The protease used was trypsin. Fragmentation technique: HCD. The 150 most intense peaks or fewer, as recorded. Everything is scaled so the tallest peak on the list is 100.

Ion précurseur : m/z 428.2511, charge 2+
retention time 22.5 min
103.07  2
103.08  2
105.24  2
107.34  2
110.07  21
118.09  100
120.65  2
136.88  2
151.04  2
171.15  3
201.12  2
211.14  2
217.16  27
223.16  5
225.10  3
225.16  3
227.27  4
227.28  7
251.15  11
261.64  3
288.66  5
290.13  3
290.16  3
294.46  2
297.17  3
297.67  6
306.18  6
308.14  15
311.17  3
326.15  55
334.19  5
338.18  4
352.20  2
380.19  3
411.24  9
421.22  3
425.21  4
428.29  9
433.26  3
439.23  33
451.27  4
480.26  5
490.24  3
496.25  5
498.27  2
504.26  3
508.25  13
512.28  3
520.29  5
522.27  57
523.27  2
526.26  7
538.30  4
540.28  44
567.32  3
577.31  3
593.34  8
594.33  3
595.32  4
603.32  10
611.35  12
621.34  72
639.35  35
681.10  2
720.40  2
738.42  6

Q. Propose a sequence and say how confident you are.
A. TSHITVVV
Conf.: firm
Not ruled out: none found

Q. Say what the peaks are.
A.
- y1+, 118.09
- y2+, 217.16
- b3+, 326.15
- b4+, 439.23
- b5+, 540.28
- b6+, 639.35
- b7+, 738.42
- b3-H2O+, 308.14
- b4-H2O+, 421.22
- b5-H2O+, 522.27
- b5-H2O++, 261.64
- b6-H2O+, 621.34
- b6-H2O++, 311.17
- b7-H2O+, 720.40
- a4+, 411.24
- a5+, 512.28
- a6+, 611.35
- internal TV, 201.12
- internal HI-CO, 223.16
- internal SH, 225.10
- internal HI, 251.15
- internal HIT-H2O, 334.19
- internal SHI, 338.18
- internal HIT, 352.20
- internal HITV, 451.27
- H immonium, 110.07
- b5-H2O+ isotope, 523.27

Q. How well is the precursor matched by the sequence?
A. The theoretical value, m/z 428.2504, yields a relative error of +1.7 ppm.

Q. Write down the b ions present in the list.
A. b3, b4, b5, b6 and b7.